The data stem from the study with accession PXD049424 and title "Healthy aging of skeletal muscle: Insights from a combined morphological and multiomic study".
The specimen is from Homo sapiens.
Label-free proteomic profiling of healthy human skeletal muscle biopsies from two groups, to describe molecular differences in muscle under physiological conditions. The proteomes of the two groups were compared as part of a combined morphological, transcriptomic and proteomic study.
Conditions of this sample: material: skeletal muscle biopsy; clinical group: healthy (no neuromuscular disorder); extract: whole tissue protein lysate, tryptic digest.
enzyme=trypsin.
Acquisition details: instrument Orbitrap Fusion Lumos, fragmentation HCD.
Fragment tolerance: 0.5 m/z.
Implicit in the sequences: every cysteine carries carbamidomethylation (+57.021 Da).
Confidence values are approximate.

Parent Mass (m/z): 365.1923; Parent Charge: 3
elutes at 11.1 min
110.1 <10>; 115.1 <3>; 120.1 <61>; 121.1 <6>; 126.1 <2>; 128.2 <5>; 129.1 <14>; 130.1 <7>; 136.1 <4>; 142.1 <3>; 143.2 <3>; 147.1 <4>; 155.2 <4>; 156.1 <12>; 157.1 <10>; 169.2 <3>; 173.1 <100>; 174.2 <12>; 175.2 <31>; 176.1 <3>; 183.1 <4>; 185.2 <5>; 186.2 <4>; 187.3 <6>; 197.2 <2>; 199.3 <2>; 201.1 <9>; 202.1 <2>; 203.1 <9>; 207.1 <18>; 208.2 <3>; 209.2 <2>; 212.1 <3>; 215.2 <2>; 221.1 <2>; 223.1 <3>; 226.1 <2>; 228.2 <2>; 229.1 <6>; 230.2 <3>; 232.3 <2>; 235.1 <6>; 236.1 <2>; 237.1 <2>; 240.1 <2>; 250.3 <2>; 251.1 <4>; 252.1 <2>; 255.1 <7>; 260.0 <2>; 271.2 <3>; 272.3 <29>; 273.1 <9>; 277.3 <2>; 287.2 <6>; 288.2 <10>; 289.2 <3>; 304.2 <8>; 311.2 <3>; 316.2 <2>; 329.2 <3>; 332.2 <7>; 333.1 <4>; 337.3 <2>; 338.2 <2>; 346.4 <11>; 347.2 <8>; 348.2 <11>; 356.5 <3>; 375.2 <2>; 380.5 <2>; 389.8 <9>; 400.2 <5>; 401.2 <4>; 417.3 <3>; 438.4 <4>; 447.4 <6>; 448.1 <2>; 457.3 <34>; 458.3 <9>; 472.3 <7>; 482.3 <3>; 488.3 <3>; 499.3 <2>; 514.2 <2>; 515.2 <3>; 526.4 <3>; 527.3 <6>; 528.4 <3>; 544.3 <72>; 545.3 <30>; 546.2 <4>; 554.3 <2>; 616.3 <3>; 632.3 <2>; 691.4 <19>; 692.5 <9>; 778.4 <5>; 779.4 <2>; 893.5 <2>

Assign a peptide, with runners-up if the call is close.
SLDSFSGKPR
Chance of being right: 0.99

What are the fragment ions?
120.1 → Imm-F
173.1 → a2
175.2 → y1
201.1 → b2
272.3 → y2
288.2 → a3
316.2 → b3
346.4 → y6++
389.8 → y7++
400.2 → y3
457.3 → y4
458.3 → y4 isotope
544.3 → y5
545.3 → y5 isotope
691.4 → y6
692.5 → y6 isotope
778.4 → y7
779.4 → y7 isotope
893.5 → y8

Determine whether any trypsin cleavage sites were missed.
No site was missed.

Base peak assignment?
m/z 173.1 = a2; the first 2 residues (SL), charge 1+, minus CO.

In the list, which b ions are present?
b2 and b3.